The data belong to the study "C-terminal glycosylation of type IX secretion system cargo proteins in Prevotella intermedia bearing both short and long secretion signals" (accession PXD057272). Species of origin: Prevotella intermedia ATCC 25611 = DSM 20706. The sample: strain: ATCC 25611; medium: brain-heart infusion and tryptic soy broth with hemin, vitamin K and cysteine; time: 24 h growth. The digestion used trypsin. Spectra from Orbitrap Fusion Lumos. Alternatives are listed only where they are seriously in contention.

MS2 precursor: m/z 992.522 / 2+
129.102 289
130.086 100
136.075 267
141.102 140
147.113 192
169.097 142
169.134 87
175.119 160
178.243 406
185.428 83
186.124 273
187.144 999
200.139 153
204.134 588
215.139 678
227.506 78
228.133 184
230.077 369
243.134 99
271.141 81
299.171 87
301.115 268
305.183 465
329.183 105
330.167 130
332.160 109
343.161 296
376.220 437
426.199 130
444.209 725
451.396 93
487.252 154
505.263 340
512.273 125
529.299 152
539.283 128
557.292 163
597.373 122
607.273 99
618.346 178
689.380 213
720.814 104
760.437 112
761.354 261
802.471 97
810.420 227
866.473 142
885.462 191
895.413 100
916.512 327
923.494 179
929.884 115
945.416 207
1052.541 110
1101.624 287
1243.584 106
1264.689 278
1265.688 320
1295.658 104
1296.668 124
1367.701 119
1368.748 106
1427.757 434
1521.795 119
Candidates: {"TLNDIYYK[+57.0215]NLAIEATGK": "very likely"}
PTMs: carbamidomethylation on K8
Chemical formula: C89H142N22O29
Monoisotopic mass: 1983.0313 Da
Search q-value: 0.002
Precursor neutral mass: 1983.029 Da
Order taken from the database: T1-L2
Matched peaks: 129.102 -> y1-H2O; 130.086 -> y1-NH3; 136.075 -> imm(Y); 147.113 -> y1; 186.124 -> y2-H2O; 187.144 -> a2; 200.139 -> LN-CO internal; 204.134 -> y2; 215.139 -> b2; 228.133 -> LN internal; 230.077 -> ND internal; 243.134 -> IE internal; 299.171 -> NLA internal; 305.183 -> y3; 329.183 -> b3; 343.161 -> LND internal; 376.220 -> y4; 426.199 -> b4-H2O; 444.209 -> b4; 487.252 -> y5-H2O; 505.263 -> y5; 529.299 -> a5; 539.283 -> b5-H2O; 557.292 -> b5; 618.346 -> y6; 689.380 -> y7; 802.471 -> y8; 885.462 -> y15++; 916.512 -> y9; 1101.624 -> y10; 1264.689 -> y11; 1265.688 -> y11 M+1; 1295.658 -> b10; 1296.668 -> b10 M+1; 1427.757 -> y12